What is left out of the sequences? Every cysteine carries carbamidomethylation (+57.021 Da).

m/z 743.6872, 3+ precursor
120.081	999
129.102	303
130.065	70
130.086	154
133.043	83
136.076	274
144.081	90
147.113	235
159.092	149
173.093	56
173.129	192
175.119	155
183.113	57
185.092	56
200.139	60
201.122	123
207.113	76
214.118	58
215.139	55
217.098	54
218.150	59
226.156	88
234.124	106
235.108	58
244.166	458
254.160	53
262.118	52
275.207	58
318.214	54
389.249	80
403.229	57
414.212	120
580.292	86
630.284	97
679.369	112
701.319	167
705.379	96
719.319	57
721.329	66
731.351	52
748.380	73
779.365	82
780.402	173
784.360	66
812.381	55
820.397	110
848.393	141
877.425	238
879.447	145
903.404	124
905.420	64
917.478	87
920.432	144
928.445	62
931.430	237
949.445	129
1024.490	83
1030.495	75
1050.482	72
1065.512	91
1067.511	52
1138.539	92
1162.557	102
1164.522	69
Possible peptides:
- LYHSEAFTVNFGDTEEAK[Carbamyl]K (0.90)
Mods: carbamylation on K18
Elemental formula: C99H145N25O34
Theoretical neutral mass: 2228.0386 Da
Error: +0.5 ppm
Matched intensity: 57%
Bond coverage: 11 of 18
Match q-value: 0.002
Neutral mass: 2228.040 Da
Residues the ladder does not order: L1-H3, S4-E5, V9-N10, G12-D13, T14-E16
Peak assignments: 120.081 -> immonium F, 129.102 -> y1-H2O, 130.086 -> y1-NH3, 136.076 -> immonium Y, 147.113 -> y1, 173.129 -> int(TV-CO), 183.113 -> int(TV-H2O), 201.122 -> int(TV), 214.118 -> int(VN), 234.124 -> int(NF-CO), 262.118 -> int(NF), 318.214 -> y2, 389.249 -> y3, 414.212 -> b3, 630.284 -> b5, 701.319 -> b6, 731.351 -> y6-NH3, 748.380 -> y6, 820.397 -> a7, 848.393 -> b7, 903.404 -> y8-NH3, 920.432 -> y8, 931.430 -> b8-H2O, 949.445 -> b8, 1030.495 -> b9-H2O, 1050.482 -> y9-NH3, 1067.511 -> y9, 1162.557 -> b10, 1164.522 -> y10-NH3

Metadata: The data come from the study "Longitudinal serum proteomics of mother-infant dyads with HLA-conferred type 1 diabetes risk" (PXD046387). The biological material was derived from Homo sapiens. Experimental condition: material: cord blood serum; clinical group: HLA-conferred type 1 diabetes risk; time: birth. Protease: trypsin. How were the spectra acquired? On Q Exactive HF, using HCD.